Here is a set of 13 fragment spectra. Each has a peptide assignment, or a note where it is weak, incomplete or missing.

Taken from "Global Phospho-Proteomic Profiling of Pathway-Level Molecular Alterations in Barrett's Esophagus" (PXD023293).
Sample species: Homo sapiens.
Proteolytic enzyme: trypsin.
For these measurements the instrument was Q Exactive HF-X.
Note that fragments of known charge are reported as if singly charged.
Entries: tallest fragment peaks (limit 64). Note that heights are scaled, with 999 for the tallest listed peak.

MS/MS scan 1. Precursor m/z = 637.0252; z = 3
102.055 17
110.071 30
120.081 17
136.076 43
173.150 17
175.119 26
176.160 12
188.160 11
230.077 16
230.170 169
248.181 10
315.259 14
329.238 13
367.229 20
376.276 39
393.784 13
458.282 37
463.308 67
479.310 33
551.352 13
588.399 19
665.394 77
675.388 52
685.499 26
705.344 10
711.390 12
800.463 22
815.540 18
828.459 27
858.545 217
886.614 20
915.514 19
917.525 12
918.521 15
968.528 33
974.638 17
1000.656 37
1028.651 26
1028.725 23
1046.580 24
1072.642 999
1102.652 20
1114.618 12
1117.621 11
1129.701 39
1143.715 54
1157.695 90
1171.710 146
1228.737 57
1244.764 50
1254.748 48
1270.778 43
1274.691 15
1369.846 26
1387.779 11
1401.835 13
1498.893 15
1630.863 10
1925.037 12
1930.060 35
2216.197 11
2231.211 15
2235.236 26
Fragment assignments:
  110.071 imm. H
  136.076 imm. Y
  175.119 y1
  230.170 whole tag
  367.229 b1
  551.352 b3
  665.394 b4
  711.390 y6
  800.463 a5
  828.459 b5
  968.528 y9
Plausible peptides:
1) (tmt)-HIANYISGIQTIGHR (confidence 90%)
Cleavages seen: 7 of 14
Organism: Homo sapiens
Order not fixed by the main ion series: I2-A3, S7-I9, Q10-H14

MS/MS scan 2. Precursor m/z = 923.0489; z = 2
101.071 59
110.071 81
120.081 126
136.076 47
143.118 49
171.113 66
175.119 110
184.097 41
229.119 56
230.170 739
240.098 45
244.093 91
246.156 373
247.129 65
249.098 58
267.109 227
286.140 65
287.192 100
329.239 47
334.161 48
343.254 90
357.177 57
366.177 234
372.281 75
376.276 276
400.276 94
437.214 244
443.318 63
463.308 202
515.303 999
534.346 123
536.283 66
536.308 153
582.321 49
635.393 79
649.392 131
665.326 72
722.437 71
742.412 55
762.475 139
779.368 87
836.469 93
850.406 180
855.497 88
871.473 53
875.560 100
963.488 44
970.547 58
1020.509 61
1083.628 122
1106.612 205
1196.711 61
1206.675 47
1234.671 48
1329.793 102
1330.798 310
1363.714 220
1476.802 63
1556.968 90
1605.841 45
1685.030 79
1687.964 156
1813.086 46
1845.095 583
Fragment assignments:
  230.170 whole tag
  287.192 b1
  357.177 internal PTGT
  372.281 a2
  376.276 y1
  400.276 b2
  515.303 b3
  536.308 y2
  649.392 y3
  762.475 y4
  871.473 b7
  875.560 y5
  970.547 b8
  1083.628 b9
  1196.711 b10
  1330.798 y10
  1845.095 precursor
Plausible peptides:
1) (tmt)-GLDPTGTVILLC(cam)K(tmt) (confidence 99%)
Cleavages seen: 9 of 12
Organism: Homo sapiens
Order not fixed by the main ion series: P4-T7

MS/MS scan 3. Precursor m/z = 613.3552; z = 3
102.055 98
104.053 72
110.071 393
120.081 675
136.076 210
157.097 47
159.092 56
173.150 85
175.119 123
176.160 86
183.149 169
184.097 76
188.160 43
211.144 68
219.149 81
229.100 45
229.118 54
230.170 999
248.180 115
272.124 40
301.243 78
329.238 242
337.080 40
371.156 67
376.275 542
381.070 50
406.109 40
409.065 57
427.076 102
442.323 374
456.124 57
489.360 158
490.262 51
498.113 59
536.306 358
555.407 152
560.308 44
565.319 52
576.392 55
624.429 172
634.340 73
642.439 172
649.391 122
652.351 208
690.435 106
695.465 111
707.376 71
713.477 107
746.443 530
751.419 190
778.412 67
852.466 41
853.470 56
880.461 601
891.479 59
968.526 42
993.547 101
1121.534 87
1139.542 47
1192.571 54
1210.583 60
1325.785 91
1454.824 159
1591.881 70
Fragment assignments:
  102.055 imm. E
  120.081 imm. F
  230.170 whole tag
  376.275 y1
  536.306 y2
  565.319 b3
  634.340 b4-H2O
  649.391 y3
  652.351 b4
  746.443 y4
  751.419 b5
  852.466 a6
  880.461 b6
  993.547 b7
Plausible peptides:
1) (tmt)-STFSVEIVPIC(cam)K(tmt) (confidence 99%)
Cleavages seen: 9 of 11
Organism: Homo sapiens
Order not fixed by the main ion series: S1-F3

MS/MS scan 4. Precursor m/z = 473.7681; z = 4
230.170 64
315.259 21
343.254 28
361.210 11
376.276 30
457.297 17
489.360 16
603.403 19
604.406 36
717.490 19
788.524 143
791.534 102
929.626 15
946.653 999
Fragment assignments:
  230.170 whole tag
  315.259 a1
  343.254 b1
  376.276 y1
  489.360 y2
  603.403 y4
Plausible peptides:
1) (tmt)-LRWNPDDYGGIK(tmt) (confidence 80%)

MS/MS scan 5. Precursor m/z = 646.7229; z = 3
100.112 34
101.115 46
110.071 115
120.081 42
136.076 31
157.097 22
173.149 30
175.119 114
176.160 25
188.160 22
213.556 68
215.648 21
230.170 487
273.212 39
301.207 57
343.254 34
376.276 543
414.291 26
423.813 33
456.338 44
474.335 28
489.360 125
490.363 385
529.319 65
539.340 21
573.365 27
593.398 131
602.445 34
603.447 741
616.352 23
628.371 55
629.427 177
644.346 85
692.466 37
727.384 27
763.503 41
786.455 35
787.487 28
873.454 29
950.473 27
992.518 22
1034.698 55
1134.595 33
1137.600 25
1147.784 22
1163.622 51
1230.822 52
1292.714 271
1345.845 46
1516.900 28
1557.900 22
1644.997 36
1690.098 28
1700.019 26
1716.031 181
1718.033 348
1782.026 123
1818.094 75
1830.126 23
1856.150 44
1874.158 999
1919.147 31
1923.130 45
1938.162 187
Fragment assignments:
  230.170 whole tag
  273.212 a1
  301.207 b1
  376.276 y1
  414.291 b2
  423.813 y3++
  474.335 y4++
  529.319 b3
  616.352 a4
  644.346 b4
  727.384 b5-CH4SO
  1034.698 y5
  1147.784 y6
  1230.822 y7-CH4SO
  1345.845 y8-CH4SO
  1938.162 precursor
Plausible peptides:
1) (tmt)-ALDDM(ox)ISTLK(tmt)K(tmt) (confidence 85%)
2) (tmt)-ALDDM(ox)ISTK(tmt)LK(tmt) (confidence 5%)
Cleavages seen: 9 of 10
Organism: Homo sapiens
Order not fixed by the main ion series: L9-K10

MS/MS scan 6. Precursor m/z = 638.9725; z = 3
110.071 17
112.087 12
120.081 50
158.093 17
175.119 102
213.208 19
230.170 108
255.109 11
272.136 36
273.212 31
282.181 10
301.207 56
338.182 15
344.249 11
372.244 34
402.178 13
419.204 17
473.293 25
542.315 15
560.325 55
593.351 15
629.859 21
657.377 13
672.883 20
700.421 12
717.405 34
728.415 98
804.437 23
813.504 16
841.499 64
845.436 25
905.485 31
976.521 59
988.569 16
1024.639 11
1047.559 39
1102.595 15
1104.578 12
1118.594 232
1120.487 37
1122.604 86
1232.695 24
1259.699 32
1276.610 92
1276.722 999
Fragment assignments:
  110.071 imm. H
  112.087 imm. R-NH3
  158.093 y1-NH3
  175.119 y1
  230.170 whole tag
  338.182 y2
  593.351 b3
  845.436 b5
Plausible peptides:
1) (tmt)-SLYHDISGDTSGDYR (confidence 90%)
Cleavages seen: 4 of 14
Organism: Homo sapiens
Order not fixed by the main ion series: S1-Y3, H4-D5, I6-D13

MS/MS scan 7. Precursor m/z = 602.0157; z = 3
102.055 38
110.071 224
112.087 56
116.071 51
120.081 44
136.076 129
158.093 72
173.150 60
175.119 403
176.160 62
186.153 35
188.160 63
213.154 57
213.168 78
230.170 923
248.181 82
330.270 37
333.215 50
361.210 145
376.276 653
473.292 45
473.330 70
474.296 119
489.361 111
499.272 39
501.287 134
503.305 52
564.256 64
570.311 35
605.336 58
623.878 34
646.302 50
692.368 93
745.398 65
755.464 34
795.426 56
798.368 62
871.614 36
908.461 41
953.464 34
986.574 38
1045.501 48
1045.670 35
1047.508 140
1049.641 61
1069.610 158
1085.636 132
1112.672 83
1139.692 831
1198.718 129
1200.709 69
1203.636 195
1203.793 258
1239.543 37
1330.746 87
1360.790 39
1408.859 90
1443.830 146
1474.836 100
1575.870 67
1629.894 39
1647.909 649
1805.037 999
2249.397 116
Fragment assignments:
  112.087 imm. R-NH3
  158.093 y1-NH3
  175.119 y1
  230.170 whole tag
  333.215 a1
  361.210 b1
  474.296 b2
  605.336 b3
  692.368 b4
  1112.672 y8
  1330.746 y10
  1443.830 y11
Plausible peptides:
1) (tmt)-MIMSPVK(tmt)NNVGR (confidence 90%)
Cleavages seen: 5 of 11
Organism: Homo sapiens
Order not fixed by the main ion series: P5-G11

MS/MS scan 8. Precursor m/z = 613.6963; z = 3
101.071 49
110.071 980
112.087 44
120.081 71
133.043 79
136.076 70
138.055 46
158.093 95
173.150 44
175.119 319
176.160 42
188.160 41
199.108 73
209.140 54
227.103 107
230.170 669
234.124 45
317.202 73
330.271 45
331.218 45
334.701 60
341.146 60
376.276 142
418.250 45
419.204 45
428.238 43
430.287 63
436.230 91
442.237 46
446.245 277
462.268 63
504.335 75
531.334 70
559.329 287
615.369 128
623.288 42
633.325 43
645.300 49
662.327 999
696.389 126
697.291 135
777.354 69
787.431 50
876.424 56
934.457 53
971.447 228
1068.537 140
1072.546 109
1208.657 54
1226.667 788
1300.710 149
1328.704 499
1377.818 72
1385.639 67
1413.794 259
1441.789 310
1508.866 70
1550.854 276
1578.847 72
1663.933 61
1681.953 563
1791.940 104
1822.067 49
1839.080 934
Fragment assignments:
  101.071 imm. Q
  112.087 imm. R-NH3
  136.076 imm. Y
  158.093 y1-NH3
  175.119 y1
  230.170 whole tag
  331.218 b1
  430.287 b2
  462.268 y4
  615.369 b4
  1377.818 b8
  1508.866 y11
  1839.080 precursor
Plausible peptides:
1) (tmt)-TVGQLYK(tmt)ESLSR (confidence 90%)
Cleavages seen: 5 of 11
Organism: Homo sapiens
Order not fixed by the main ion series: G3-Q4, L5-E8, S9-S11

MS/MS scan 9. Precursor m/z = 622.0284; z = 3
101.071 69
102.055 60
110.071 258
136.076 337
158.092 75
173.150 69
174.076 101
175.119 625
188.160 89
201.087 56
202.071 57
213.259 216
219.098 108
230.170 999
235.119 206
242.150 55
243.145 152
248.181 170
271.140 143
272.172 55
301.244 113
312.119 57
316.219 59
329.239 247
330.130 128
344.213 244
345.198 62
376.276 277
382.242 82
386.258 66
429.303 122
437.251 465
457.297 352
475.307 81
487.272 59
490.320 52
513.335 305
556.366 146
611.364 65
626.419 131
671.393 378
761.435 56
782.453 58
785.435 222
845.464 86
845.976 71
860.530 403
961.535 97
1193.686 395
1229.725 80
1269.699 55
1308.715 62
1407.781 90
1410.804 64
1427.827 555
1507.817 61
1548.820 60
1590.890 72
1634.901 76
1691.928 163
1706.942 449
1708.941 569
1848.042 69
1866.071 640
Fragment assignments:
  136.076 imm. Y
  158.092 y1-NH3
  175.119 y1
  230.170 whole tag
  316.219 a1
  344.213 b1
  429.303 a2
  437.251 y3
  457.297 b2
  556.366 b3
  671.393 b4
  785.435 b5
  1193.686 y8
  1308.715 y9
  1407.781 y10
  1410.804 b9-NH3
  1427.827 b9
  1590.890 b10
Plausible peptides:
1) (tmt)-NLVDNVAK(tmt)DYVR (confidence 99%)
Cleavages seen: 8 of 11
Organism: Homo sapiens
Order not fixed by the main ion series: V6-D9

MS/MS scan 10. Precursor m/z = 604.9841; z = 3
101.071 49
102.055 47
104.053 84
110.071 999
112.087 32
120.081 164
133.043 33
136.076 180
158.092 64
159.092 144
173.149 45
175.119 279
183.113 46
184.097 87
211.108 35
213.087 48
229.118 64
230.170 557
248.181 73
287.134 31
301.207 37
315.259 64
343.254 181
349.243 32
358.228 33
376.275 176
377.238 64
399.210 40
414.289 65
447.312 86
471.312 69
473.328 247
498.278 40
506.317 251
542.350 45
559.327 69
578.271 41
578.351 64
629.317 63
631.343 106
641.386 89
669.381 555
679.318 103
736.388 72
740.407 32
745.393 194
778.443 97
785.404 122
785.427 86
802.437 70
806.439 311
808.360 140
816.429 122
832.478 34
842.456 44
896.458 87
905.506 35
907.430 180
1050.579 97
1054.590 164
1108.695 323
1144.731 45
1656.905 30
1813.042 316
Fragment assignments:
  101.071 imm. Q
  102.055 imm. E
  104.053 imm. M
  110.071 imm. H
  112.087 imm. R-NH3
  158.092 y1-NH3
  159.092 imm. W
  175.119 y1
  230.170 whole tag
  315.259 a1
  343.254 b1
  399.210 y3
  414.289 b2
  498.278 y4
  542.350 b3
  629.317 y5
  785.404 y7
  785.427 b5
  842.456 b6
Plausible peptides:
1) (tmt)-LAQENGWGVMVSHR (confidence 99%)
Cleavages seen: 10 of 13
Organism: Homo sapiens
Order not fixed by the main ion series: E4-N5, G8-V9, S12-H13

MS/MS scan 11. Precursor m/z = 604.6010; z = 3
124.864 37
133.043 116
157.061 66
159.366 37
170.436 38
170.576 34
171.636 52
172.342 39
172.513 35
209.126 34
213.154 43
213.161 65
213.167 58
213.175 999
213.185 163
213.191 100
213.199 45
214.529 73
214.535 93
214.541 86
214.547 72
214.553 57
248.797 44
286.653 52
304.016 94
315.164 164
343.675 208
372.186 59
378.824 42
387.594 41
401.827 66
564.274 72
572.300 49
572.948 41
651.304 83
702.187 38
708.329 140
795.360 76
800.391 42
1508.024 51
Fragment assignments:
  133.043 imm. C(cam)
  564.274 y6
  572.300 b6
  651.304 y7
  708.329 y8
  795.360 y9
  800.391 b10
Plausible peptides:
1) (tmt)-GGGGGGGGGGGC(cam)SGSGSSASR (confidence 90%)
Cleavages seen: 6 of 20
Organism: Homo sapiens
Order not fixed by the main ion series: G1-G6, G11-C12, G16-R21

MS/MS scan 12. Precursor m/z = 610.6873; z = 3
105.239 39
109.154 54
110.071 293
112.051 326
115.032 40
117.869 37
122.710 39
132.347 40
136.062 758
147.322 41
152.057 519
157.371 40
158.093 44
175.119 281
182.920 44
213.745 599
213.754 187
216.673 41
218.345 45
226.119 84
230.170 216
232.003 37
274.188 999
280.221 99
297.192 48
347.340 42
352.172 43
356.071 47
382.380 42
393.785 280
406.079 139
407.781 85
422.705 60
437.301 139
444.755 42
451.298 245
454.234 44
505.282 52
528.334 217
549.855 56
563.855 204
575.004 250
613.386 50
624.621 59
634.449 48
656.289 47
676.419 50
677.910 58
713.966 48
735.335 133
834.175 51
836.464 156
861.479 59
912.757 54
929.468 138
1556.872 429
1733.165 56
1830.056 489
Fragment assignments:
  158.093 y1-NH3
  175.119 y1
  226.119 internal PGA
  230.170 whole tag
  274.188 y2
  407.781 b3++
  451.298 b4++
  528.334 b6++
  563.855 b7++
  613.386 b8++
  677.910 b9++
  929.468 y9
  1556.872 b11
  1830.056 precursor
Plausible peptides:
1) (tmt)-K(tmt)NLSPGAVESDVR (confidence 99%)
Cleavages seen: 8 of 12
Organism: Homo sapiens
Order not fixed by the main ion series: K1-L3, P5-G6, S10-D11

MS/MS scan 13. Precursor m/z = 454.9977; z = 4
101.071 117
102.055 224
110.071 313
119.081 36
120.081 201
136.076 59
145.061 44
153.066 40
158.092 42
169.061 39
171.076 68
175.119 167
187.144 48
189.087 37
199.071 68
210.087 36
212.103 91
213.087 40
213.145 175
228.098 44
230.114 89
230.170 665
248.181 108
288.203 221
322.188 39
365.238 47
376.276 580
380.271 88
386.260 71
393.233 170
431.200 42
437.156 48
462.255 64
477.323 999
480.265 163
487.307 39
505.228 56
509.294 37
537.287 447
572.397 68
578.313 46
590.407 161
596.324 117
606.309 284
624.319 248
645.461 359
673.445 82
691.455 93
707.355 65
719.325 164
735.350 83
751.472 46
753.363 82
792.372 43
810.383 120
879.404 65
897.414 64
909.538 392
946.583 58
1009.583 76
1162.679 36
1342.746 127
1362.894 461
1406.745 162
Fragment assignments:
  101.071 imm. Q
  102.055 imm. E
  136.076 imm. Y
  145.061 internal SG
  171.076 internal ST-H2O
  189.087 internal ST
  212.103 internal TQ-H2O
  230.114 internal TQ
  230.170 whole tag
  365.238 a1
  376.276 y1
  393.233 b1
  462.255 b2-H2O
  477.323 y2
  480.265 b2
  509.294 a3
  537.287 b3
  572.397 y3-H2O
  590.407 y3
  596.324 a4
  606.309 b4-H2O
  624.319 b4
  673.445 y4-H2O
  691.455 y4
  735.350 b5-H2O
  753.363 b5
  792.372 b6-H2O
  810.383 b6
  879.404 b7-H2O
  897.414 b7
Plausible peptides:
1) (tmt)-YSGSEGSTQTLTK(tmt) (confidence 99%)
Cleavages seen: 11 of 12
Organism: Homo sapiens
Order not fixed by the main ion series: T8-Q9